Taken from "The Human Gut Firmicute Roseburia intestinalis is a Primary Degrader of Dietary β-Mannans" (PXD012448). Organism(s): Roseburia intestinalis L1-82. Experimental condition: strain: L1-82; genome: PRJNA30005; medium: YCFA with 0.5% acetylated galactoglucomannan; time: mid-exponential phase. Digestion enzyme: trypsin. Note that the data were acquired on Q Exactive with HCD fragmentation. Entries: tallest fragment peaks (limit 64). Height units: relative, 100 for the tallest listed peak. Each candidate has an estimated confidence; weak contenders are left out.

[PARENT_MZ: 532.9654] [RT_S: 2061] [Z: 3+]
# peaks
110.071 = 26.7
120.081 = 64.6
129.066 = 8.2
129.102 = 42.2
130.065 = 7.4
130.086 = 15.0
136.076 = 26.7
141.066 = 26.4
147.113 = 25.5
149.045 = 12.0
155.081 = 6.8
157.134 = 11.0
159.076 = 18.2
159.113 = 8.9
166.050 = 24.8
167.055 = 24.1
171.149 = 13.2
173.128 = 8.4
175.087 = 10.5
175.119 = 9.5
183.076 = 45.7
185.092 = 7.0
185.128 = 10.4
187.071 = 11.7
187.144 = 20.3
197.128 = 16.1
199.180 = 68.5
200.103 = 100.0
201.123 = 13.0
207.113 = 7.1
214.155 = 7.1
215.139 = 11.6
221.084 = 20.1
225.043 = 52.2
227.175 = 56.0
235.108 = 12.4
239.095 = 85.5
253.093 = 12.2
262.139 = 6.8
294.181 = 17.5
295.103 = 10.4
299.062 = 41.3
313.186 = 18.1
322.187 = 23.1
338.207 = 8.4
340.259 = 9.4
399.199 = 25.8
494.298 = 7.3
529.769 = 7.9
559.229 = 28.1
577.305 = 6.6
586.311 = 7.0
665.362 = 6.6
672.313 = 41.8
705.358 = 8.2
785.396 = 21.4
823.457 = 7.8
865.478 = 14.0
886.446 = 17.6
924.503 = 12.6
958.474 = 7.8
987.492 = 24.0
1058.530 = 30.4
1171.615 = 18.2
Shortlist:
1. AQIILATTILC[+57.0215]HDK [99%]
Chemical formula: C70H121N19O21S; Observed mass: 1595.874 Da; Order taken from the database: A1-Q2
Ion assignments:
110.071	Imm-H
129.102	y1-H2O
130.086	y1-NH3
147.113	y1
183.076	b2-NH3
200.103	b2
262.139	y2
313.186	b3
340.259	internal IIL
399.199	y3
529.769	y9 2+
559.229	y4
577.305	y10-H2O 2+
586.311	y10 2+
672.313	y5
785.396	y6
886.446	y7
987.492	y8
1058.530	y9
1171.615	y10